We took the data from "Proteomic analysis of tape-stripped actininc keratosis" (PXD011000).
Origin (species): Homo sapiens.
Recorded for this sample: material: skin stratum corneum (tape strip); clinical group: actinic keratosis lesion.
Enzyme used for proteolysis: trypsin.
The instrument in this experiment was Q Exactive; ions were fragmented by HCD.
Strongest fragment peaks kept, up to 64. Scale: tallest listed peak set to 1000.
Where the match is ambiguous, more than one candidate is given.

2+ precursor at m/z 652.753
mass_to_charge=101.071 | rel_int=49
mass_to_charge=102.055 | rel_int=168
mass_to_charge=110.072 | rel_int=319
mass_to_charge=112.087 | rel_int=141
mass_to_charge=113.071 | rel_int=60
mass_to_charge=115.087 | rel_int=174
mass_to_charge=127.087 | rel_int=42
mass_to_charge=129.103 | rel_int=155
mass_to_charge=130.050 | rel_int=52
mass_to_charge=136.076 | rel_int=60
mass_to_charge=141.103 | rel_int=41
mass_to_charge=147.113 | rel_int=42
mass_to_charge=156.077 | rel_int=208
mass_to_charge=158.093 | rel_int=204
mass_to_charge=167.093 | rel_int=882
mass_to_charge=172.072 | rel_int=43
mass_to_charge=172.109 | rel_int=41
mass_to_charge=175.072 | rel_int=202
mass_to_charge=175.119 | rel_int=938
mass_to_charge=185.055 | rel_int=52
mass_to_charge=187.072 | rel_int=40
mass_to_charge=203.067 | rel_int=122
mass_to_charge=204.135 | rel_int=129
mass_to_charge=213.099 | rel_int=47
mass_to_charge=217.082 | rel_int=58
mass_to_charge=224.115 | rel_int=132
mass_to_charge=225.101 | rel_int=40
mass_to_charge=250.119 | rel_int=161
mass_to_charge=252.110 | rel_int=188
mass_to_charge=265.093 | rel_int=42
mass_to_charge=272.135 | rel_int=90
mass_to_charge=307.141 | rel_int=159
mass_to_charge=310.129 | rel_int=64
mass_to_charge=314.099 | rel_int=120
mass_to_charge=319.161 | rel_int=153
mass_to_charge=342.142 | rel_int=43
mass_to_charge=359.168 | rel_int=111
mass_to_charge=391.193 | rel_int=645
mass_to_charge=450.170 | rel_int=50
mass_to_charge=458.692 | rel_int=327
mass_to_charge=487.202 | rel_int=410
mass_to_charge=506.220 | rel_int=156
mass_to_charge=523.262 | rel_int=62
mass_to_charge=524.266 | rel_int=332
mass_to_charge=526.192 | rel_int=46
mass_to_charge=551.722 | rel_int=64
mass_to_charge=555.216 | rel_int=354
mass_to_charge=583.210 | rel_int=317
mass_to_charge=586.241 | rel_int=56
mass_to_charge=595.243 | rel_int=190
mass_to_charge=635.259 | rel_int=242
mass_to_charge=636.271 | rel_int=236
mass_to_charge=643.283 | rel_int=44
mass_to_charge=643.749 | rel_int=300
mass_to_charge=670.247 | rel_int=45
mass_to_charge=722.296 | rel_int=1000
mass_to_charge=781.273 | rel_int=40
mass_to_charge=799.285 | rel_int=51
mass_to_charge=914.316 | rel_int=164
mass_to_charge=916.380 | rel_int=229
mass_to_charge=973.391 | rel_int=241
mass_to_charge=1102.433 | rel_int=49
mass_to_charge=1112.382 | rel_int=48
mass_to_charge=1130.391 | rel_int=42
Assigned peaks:
175.119  y1
391.193  y3
506.220  y4
635.259  y5
722.296  y6
916.380  y7
458.692  y7^2+
973.391  y8
487.202  y8^2+
1102.433  y9
551.722  y9^2+
595.243  y10^2+
203.067  b2
583.210  b5
670.247  b6
799.285  b7
914.316  b8
1130.391  b10
158.093  y1-NH3
450.170  y7-NH3^2+
586.241  y10-H2O^2+
185.055  b2-H2O
314.099  b3-H2O
781.273  b7-H2O
1112.382  b10-H2O
175.072  a2
555.216  a5
643.749  parent-H2O^2+
187.072  int. EG
217.082  int. SE
224.115  int. GH[Carbamidomethyl]-CO
252.110  int. GH[Carbamidomethyl]
526.192  int. H[Carbamidomethyl]SED
102.055  E immonium
110.072  H immonium
112.087  R-NH3 immonium
Putative peptide: DSEGH[Carbamidomethyl]SEDSER, probability 90%
Formula: C48H73N17O26; Matched intensity: 69%; Species: Homo sapiens